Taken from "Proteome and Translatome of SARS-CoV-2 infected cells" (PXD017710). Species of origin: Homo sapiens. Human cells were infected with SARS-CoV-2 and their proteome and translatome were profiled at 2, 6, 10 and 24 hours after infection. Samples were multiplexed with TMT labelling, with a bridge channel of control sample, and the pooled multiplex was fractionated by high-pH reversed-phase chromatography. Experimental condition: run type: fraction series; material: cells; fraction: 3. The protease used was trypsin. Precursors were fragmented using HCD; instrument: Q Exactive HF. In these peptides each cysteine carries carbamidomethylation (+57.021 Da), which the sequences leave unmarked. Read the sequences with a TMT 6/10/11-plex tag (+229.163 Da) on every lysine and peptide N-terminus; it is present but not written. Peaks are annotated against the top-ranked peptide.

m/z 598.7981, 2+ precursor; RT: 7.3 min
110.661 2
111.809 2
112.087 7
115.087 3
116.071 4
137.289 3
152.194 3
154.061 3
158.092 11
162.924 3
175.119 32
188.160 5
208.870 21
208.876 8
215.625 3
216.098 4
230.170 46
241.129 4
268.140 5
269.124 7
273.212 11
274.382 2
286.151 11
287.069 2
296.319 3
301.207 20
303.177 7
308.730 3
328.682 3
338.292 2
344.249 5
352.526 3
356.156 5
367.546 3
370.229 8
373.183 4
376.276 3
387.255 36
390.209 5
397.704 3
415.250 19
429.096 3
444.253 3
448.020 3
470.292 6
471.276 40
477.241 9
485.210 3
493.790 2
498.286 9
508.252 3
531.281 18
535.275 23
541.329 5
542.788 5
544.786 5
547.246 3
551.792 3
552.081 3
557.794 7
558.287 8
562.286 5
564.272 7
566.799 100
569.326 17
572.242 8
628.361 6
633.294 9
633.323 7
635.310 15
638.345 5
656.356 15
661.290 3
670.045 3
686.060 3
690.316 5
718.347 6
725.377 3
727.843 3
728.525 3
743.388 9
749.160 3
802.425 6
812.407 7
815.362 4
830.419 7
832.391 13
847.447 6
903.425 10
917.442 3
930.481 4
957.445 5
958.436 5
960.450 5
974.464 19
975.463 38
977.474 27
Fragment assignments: 566.80 (p-CH4SO^2) | 230.17 (intact tag) | 387.26 (a2) | 175.12 (y1) | 301.21 (b1) | 415.25 (b2) | 569.33 (b4-CH4SO) | 656.36 (b5-CH4SO) | 635.31 (y6) | 832.39 (y8-CH4SO) | 286.15 (y2-NH3) | 273.21 (a1) | 158.09 (y1-NH3) | 477.24 (y4) | 498.29 (b3-CH4SO) | 743.39 (b6-CH4SO) | 112.09 (R-NH3 immonium) | 303.18 (y2) | 564.27 (y5) | 830.42 (b7-CH4SO) | 633.32 (b4) | 718.35 (y7-CH4SO) | 562.29 (b3) | 390.21 (y3) | 373.18 (y3-NH3) | 547.25 (y5-NH3)
Best hit: ANM(ox)ASSSQR 0.99
Modified residues: oxidation on M3
Chemical formula: C43[13C]4H82N15[15N]O18S
Bonds covered: 8 of 8
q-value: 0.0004
Protein match: Centrin-2 (CETN2, P41208)
Measured neutral mass: 1195.582 Da
Residues whose order the peaks leave open: none